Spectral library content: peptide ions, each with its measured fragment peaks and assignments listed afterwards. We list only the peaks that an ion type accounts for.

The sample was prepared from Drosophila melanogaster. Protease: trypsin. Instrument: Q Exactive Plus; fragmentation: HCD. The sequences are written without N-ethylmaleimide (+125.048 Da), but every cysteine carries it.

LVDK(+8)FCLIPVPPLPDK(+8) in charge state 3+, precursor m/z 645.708
137.117 4 y_1-H2O
155.127 4 y_1
169.134 24 int PV-CO
185.165 13 a_2
197.129 16 int PV
213.160 7 b_2
308.197 8 int PPL
337.702 37 y_6++
367.208 8 y_3
435.763 7 y_8++
489.218 3 int FCL
520.277 6 int PPLPD
577.344 7 y_5
656.387 7 y_6-H2O
674.398 100 y_6
773.468 4 y_7
839.422 12 b_6
870.519 57 y_8
924.511 4 a_7
952.507 44 b_7
1065.590 23 b_8
1261.712 3 b_10
Estimated confidence: 0.99

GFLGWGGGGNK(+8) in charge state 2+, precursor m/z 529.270
86.097 100 L/I immonium
120.081 24 F immonium
137.117 9 y_1-H2O
155.127 5 y_1
159.092 11 W immonium
171.113 7 int LG
177.102 57 a_2
205.097 53 b_2
244.108 3 int GW
269.170 3 y_2
318.181 10 b_3
326.192 2 y_3
333.658 7 y_7-NH3++
342.171 7 y_7++
347.208 3 a_4
357.193 3 b_4-H2O
375.203 6 b_4
383.212 4 y_4
414.213 3 int LGWG
427.224 10 y_9++
440.235 10 y_5
497.256 50 y_6
520.266 3 prec-H2O++
533.287 5 a_5
561.283 3 b_5
683.336 25 y_7
740.357 82 y_8
853.441 26 y_9
Estimated confidence: 0.99

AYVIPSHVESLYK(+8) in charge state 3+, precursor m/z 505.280
110.072 7 H immonium
136.076 70 Y immonium
137.117 12 y_1-H2O
155.127 10 y_1
207.113 76 a_2
235.108 35 b_2
318.190 5 y_2
334.176 7 b_3
442.242 18 y_7++
485.759 11 y_8++
518.306 3 y_4
525.280 6 y_9-H2O++
534.285 100 y_9++
590.827 22 y_10++
640.362 4 y_11++
647.350 6 y_5
746.418 8 y_6
883.475 5 y_7
970.509 4 y_8
1067.561 32 y_9
Estimated confidence: 0.99